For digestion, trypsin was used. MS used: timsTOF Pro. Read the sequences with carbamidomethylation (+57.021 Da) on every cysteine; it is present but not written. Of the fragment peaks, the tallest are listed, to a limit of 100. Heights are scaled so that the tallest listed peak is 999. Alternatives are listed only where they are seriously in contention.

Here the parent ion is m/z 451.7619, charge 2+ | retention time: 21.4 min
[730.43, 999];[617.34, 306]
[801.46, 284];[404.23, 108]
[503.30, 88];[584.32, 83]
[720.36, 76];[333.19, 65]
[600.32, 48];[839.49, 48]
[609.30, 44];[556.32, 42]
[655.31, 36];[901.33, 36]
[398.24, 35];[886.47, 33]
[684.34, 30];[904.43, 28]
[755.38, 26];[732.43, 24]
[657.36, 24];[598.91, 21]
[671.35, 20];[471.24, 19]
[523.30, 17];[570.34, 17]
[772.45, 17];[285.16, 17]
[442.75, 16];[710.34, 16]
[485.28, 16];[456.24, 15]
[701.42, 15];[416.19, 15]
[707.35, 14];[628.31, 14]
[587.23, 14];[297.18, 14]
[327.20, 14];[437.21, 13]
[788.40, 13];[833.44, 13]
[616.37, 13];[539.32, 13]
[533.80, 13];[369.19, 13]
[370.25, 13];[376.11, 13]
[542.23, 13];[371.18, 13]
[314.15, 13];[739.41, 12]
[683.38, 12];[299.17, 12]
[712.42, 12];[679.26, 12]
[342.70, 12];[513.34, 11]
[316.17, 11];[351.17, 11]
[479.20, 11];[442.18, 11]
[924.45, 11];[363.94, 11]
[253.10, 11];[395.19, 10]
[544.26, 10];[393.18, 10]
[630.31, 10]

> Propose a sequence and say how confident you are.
{"TALNVAWK": 0.99}

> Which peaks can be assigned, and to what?
285.16 [int. NVA], 299.17 [int. ALN], 316.17 [y2-NH3], 327.20 [int. LNV], 333.19 [y2], 398.24 [int. ALNV], 404.23 [y3], 471.24 [int. NVAW], 503.30 [y4], 600.32 [y5-NH3], 617.34 [y5], 730.43 [y6], 801.46 [y7]

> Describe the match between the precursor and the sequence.
Against the calculated m/z of 451.7584, the error is +7.9 ppm.

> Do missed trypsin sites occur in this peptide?
No missed cleavages.